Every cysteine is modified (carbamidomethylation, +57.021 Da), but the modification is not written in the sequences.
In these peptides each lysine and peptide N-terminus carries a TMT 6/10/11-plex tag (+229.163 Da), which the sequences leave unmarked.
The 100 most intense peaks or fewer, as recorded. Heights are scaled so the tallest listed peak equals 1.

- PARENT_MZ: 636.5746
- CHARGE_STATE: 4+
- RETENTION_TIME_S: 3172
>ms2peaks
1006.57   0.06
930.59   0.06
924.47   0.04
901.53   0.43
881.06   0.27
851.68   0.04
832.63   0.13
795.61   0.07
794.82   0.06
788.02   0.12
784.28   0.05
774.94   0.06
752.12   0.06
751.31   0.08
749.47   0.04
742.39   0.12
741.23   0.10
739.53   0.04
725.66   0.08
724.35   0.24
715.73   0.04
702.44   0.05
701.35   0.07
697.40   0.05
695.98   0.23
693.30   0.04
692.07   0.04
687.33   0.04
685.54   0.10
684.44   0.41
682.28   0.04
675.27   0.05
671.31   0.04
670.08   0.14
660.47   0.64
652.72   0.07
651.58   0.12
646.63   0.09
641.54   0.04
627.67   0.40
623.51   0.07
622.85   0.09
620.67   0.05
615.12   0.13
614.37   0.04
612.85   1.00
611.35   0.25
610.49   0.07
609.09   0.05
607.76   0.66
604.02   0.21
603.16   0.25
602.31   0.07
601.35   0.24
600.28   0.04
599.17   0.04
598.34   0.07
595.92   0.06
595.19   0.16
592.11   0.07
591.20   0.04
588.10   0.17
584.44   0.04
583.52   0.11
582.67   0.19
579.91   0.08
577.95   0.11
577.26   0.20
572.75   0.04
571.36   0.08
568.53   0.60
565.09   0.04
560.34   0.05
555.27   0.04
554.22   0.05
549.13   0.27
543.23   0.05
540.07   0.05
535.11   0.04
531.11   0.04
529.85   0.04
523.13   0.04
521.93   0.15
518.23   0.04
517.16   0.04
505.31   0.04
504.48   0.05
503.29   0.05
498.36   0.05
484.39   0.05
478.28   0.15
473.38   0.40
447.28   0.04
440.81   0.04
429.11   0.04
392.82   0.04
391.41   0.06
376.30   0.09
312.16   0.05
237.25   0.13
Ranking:
1) IEVLPVDTGAGGYSGNSGS(ph)PK [0.55]
2) IEVLPVDTGAGGYSGNS(ph)GSPK [0.30]
The fragments leave the site open.
Protein: USP6 N-terminal-like protein (USP6NL, Q92738) | Location: 698-718 | Measured neutral mass: 2542.269 Da
Peak labels (best match): y1 (376.30) | y2 (473.38) | y7(2+) (478.28) | y8(2+) (521.93) | b3 (571.36) | y11-H3PO4(2+) (611.35) | y11(2+) (660.47) | b12(2+) (670.08) | b4 (684.44) | b4 iso1 (685.54) | y12(2+) (695.98) | y4 (697.40) | y13(2+) (724.35) | b13-H2O(2+) (742.39) | y15(2+) (832.63)

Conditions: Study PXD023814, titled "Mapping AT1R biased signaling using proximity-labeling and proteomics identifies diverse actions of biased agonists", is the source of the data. The sample comes from Homo sapiens. Experimental condition: material: cells (streptavidin-enriched proximity-labeled proteins); genotype: doxycycline-inducible AT1R-APEX overexpression; extract: biotin-streptavidin enrichment; method: TMT multiplexed labeling, Orbitrap. Proteolysis was carried out with trypsin. Fragmentation was carried out by CID. Expect fragment mass errors of up to 0.5 m/z.